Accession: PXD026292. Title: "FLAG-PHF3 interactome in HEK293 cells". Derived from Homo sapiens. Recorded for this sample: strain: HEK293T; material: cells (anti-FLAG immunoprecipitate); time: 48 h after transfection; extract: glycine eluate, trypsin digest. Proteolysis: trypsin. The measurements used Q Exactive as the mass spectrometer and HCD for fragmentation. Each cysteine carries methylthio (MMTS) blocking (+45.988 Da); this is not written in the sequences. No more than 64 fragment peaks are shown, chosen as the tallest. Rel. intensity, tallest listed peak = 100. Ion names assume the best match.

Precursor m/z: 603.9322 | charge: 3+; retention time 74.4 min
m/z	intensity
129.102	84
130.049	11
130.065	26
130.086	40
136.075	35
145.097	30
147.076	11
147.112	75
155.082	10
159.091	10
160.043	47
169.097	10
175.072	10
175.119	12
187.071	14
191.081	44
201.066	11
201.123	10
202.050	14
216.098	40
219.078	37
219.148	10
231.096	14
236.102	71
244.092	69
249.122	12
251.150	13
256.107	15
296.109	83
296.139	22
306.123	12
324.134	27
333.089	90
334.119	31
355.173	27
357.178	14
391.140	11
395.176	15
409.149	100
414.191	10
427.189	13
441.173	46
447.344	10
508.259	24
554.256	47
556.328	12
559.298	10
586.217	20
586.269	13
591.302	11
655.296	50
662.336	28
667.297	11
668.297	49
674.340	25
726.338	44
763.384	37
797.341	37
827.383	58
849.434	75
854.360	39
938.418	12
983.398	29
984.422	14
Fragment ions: y1 147.112; y2 296.109; y3 395.176; y4 508.259; y5 655.296; y6 726.338; y7 827.383; y7++ 414.191; b2 175.072; b4 441.173; b5 554.256; b6 668.297; b7 797.341; b8 854.360; b9 983.398; y1-H2O 129.102; y1-NH3 130.086; y5-CH4SO 591.302; y6-CH4SO 662.336; y7-CH4SO 763.384; y8-H2O 938.418; a2 147.076; int. INE 357.178
Rank 1: SSEHINEGETAM(ox)LVCK [99%]
Mods: oxidation on M12; Theoretical neutral mass: 1808.7743 Da; From protein: Basigin (BSG, P35613); Position in protein: 228-243; Protein's organism: Homo sapiens